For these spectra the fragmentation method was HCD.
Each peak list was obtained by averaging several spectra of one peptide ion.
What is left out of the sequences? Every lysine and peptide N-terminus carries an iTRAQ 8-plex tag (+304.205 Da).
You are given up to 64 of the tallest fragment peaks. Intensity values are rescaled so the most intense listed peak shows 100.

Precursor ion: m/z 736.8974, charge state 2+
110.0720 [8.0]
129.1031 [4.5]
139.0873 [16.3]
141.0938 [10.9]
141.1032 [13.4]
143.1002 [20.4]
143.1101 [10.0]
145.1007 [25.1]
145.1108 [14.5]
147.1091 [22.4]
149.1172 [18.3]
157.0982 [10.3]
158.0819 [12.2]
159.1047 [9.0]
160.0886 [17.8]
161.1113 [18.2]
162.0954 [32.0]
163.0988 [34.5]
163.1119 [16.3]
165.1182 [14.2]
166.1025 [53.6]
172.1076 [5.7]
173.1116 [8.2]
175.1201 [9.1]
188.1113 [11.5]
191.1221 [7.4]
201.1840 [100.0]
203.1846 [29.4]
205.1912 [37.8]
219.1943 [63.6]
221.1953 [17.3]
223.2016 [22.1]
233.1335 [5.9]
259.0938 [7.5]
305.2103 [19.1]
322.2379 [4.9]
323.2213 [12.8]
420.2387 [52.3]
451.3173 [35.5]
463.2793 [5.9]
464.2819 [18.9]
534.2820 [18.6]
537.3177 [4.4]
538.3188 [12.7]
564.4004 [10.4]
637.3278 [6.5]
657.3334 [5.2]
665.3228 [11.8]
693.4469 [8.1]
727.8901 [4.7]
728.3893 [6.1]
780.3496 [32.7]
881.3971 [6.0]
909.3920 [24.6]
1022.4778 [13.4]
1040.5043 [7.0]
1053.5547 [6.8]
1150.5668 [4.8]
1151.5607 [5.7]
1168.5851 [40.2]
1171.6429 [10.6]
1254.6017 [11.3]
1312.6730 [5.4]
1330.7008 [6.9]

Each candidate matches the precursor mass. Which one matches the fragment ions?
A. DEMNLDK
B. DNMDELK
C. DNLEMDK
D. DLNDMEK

B, which is DNMDELK. Matched b and y ions by option: 4 for A, 10 for B, 5 for C and 4 for D.

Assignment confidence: 0.99
Identified fragments: {"y1": 451.32, "y2": 564.40, "y3": 693.45, "y6": 1053.55, "b1": 420.24, "b2": 534.28, "b3": 665.32, "b4": 780.35, "b5": 909.39, "b6": 1022.48, "a3": 637.33, "a5": 881.40, "parent-H2O++": 727.89, "parent-NH3++": 728.39, "whole tag": 305.21}